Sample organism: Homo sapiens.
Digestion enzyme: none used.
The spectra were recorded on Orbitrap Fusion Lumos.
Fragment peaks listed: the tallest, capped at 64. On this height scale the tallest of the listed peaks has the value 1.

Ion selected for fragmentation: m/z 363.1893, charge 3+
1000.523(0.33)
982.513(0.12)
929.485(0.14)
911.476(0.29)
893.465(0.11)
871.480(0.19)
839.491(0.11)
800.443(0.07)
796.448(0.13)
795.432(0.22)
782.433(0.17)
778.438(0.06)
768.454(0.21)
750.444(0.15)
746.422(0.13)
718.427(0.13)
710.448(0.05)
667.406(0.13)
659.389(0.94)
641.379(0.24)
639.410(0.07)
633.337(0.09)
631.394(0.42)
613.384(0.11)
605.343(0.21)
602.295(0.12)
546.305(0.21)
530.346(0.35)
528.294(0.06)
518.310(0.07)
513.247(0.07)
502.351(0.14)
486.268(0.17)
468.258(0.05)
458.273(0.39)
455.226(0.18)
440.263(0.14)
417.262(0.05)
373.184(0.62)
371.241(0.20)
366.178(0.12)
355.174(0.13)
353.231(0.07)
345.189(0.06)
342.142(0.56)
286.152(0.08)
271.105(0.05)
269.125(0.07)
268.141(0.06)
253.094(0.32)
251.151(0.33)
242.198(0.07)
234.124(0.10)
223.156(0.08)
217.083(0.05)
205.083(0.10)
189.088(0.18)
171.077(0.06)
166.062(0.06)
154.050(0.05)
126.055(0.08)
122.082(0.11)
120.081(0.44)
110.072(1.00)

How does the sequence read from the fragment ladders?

The neutral mass calculated from the precursor m/z 363.1893 and charge 3+ is 1086.546 Da.

y series, reading in from the C-terminus, initial value water plus a proton (19.018):
y? 205.083: +186.065 = a gap that could be W, or A + D, or E + G
y? 342.142: +137.059 = H
y? 455.226: +113.084 = L/I
y? 602.295: +147.069 = F
y? 871.480: +269.185 = a gap that could be L/I + R
y? 1000.523: +129.043 = E
Mass difference, last y ion to MH+: 87.03 = S

b ladder, read from the N-terminal end, beginning with a proton (1.007):
b2 217.083: +216.076 = a gap that could be C + L/I, or D + T, or E + S
b3 373.184: +156.101 = R
b4 486.268: +113.084 = L/I
b5 633.337: +147.069 = F
b6 746.422: +113.085 = L/I
Gap from the last b ion to MH+ - H2O: 323.12 = a gap that could be H + W

What the steps support is SERLFLH<gap 186.065>; they leave the rest open. L is written for L/I.

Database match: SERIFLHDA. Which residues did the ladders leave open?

186.065: DA, 186.064 by calculation
Peptide mass: 1086.546 Da (calculated).

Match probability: 99%
Peak labels:
110.072: immonium H
120.081: immonium F
189.088: a(2)+
205.083: y(2)+
217.083: b(2)+
342.142: y(3)+
345.189: a(3)+
355.174: b(3)-H2O+
366.178: int. LHD
373.184: b(3)+
417.262: int. RIF
455.226: y(4)+
458.273: a(4)+
468.258: b(4)-H2O+
486.268: b(4)+
513.247: int. FLHD
530.346: int. RIFL
546.305: int. ERIF
602.295: y(5)+
605.343: a(5)+
633.337: b(5)+
718.427: a(6)+
746.422: b(6)+
871.480: y(7)+
982.513: y(8)-H2O+
1000.523: y(8)+